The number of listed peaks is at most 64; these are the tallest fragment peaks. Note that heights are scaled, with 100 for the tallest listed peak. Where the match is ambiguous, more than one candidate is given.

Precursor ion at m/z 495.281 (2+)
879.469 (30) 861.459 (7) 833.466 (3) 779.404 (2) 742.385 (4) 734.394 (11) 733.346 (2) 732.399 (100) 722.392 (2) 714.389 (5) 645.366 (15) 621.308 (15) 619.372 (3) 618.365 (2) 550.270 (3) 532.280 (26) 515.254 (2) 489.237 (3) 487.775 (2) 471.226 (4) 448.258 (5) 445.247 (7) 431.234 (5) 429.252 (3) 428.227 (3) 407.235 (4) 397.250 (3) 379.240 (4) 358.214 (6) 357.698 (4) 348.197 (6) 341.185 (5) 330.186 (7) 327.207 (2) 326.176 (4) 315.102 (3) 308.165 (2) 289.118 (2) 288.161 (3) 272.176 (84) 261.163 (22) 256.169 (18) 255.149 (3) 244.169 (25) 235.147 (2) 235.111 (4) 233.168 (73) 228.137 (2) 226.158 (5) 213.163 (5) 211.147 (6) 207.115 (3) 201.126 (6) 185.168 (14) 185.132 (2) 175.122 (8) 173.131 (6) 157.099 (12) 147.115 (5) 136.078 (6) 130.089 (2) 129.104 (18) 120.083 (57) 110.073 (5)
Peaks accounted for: 129.104 a2; 136.078 Imm-Y; 157.099 b2; 175.122 y1; 255.149 y2-NH3; 256.169 b3; 272.176 y2; 348.197 IAY internal; 550.270 y4; 621.308 y5; 734.394 y6; 833.466 y7
Best hit: GVVIAYDPR
Conf.: 0.99
Not ruled out: none found
PTMs: none | Chemical formula: C45H72N12O13 | Intensity explained: 26% | Bonds covered: 6 of 8 | Neutral mass: 988.547 Da

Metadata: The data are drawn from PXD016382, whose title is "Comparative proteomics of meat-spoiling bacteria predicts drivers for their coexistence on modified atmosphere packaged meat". Sample details: material: bacterial cells; medium: meat simulation medium; time: exponential growth phase. The digestion used trypsin. Run on Q Exactive HF-X, fragmented with HCD.